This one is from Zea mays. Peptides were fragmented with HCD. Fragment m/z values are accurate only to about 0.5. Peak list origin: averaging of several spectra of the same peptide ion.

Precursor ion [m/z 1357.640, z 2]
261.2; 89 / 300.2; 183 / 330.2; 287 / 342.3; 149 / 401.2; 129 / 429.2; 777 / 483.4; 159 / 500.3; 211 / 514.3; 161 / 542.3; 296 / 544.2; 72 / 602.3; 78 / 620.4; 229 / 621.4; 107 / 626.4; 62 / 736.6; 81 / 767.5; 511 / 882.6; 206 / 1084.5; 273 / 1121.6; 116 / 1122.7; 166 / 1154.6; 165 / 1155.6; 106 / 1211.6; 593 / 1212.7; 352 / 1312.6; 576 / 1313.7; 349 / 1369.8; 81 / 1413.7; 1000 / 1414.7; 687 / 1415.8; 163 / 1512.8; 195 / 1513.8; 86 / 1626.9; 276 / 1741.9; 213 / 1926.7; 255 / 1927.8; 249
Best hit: VAEEVIFGQDNVTTGASNDFMQVSR, firm
Chemical formula: C115H180N32O42S; Monoisotopic mass: 2713.2654 Da; Share of listed intensity explained: 73%; Residues whose order the peaks leave open: V1-E3, V5-Q9, A16-N18, M21-R25
What each peak is:
300.2 → b3
401.2 → a4
429.2 → b4
500.3 → a5
602.3 → y5-18
620.4 → y5
621.4 → y5 iso1
767.5 → y6
882.6 → y7
1154.6 → y10
1155.6 → y10 iso1
1211.6 → y11
1212.7 → y11 iso1
1312.6 → y12
1313.7 → y12 iso1
1413.7 → y13
1414.7 → y13 iso1
1512.8 → y14
1513.8 → y14 iso1
1626.9 → y15
1741.9 → y16